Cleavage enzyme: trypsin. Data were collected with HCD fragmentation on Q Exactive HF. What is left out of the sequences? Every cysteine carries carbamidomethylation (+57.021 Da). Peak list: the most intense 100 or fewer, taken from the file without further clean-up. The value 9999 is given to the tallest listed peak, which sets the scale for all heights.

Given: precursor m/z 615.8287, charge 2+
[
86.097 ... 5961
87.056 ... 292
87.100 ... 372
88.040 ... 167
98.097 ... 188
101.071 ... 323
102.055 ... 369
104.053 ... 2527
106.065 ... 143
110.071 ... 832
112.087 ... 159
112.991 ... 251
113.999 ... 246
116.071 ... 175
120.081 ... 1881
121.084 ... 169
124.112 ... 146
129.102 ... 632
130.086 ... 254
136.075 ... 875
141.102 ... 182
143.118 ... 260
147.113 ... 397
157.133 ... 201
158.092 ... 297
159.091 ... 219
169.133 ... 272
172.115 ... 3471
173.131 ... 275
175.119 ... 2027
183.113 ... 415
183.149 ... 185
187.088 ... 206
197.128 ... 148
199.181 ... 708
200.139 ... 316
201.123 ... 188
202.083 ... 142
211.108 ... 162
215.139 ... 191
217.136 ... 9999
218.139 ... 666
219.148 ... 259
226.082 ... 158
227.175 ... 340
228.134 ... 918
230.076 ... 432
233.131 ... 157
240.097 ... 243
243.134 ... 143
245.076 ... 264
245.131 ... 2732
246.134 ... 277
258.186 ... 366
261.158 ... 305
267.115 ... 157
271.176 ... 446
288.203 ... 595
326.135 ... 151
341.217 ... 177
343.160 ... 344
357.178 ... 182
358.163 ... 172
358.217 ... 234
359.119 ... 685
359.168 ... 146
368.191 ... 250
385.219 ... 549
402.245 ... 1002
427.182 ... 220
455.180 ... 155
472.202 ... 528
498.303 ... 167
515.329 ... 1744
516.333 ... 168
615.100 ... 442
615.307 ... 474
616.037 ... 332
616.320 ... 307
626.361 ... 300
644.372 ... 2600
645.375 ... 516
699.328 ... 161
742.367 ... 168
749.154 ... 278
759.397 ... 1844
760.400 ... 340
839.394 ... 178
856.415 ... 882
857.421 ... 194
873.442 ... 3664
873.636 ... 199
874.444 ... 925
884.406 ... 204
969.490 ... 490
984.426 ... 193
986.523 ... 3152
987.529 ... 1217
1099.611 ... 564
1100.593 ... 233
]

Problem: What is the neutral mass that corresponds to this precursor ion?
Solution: 1229.643 Da, from (m/z − 1.00728) × 2.

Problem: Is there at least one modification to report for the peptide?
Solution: No modifications to list.

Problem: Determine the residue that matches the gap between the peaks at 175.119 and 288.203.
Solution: Here the gap is 113.084, a match for leucine or isoleucine (L/I) with its residue mass of 113.084.

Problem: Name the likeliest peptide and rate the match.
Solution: MLLNDEINLR 99%

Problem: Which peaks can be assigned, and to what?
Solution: imm L/I = 86.097; imm N = 87.056; imm L/I isotope = 87.100; imm D = 88.040; imm E = 102.055; imm M = 104.053; imm R-NH3 = 112.087; y1-NH3 = 158.092; y1 = 175.119; int LL-CO = 199.181; int LN-CO = 200.139; int ND-CO = 202.083; int EI-CO = 215.139; a2 = 217.136; a2 isotope = 218.139; int LL = 227.175; int LN = 228.134; int ND = 230.076; int EI = 243.134; int DE = 245.076; b2 = 245.131; b2 isotope = 246.134; y2-NH3 = 271.176; y2 = 288.203; int LLN = 341.217; int LND = 343.160; int EIN = 357.178; int DEI = 358.163; b3 = 358.217; int NDE = 359.119; y3-NH3 = 385.219; y3 = 402.245; int LNDE = 472.202; y4-NH3 = 498.303; y4 = 515.329; y4 isotope = 516.333; y5-H2O = 626.361; y5 = 644.372; y5 isotope = 645.375; y6-NH3 = 742.367; y6 = 759.397; y6 isotope = 760.400; y7-NH3 = 856.415; y7-NH3 isotope = 857.421; y7 = 873.442; y7 isotope = 874.444; y8-NH3 = 969.490; y8 = 986.523; y8 isotope = 987.529; y9 = 1099.611

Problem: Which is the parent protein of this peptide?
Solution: Dynamin-like protein (PF3D7_1145400, Q8IHR4), residues 225 to 234.